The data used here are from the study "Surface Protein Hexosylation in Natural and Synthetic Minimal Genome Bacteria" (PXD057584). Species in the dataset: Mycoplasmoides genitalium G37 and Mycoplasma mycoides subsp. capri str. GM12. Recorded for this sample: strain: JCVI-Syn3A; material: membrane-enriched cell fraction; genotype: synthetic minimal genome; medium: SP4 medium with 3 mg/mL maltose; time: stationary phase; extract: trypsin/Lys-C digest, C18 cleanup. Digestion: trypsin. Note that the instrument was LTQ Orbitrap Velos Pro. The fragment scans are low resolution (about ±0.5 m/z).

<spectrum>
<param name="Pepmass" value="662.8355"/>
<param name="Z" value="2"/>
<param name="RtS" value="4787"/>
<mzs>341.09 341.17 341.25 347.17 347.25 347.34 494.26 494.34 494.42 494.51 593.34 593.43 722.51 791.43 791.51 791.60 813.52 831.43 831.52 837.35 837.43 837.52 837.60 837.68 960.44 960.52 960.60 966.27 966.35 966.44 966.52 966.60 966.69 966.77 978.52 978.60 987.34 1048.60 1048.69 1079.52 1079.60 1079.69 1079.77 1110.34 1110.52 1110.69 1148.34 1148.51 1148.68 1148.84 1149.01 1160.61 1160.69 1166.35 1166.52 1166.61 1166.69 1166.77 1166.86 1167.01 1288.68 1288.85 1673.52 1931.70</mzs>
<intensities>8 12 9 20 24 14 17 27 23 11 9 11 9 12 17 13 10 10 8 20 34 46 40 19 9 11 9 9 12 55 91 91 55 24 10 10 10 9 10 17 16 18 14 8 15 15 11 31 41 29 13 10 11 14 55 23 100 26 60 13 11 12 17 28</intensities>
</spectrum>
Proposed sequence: SASIEDEVFSIK
Confidence: almost certain, 99%
Modifications: none; Formula: C58H93N13O22; Calculated mass: 1323.6558 Da; Precursor error: +0.5 ppm; Intensity explained: 27%; Cleavages seen: 8 of 11; From protein: Transcription termination/antitermination protein NusG (nusG, A0AAE2EHJ6); Observed mass: 1323.656 Da; Order not fixed by the main ion series: S1-A2, S10-K12
Interpreted peaks: 1166.69 = y10, 966.60 = y8, 837.52 = y7, 494.34 = y4, 347.25 = y3, 1079.69 = y9, 341.17 = b4-H2O, 960.52 = b9-H2O, 1160.69 = b11-H2O, 593.43 = y5, 978.52 = b9, 831.43 = b8, 813.52 = b8-H2O, 722.51 = y6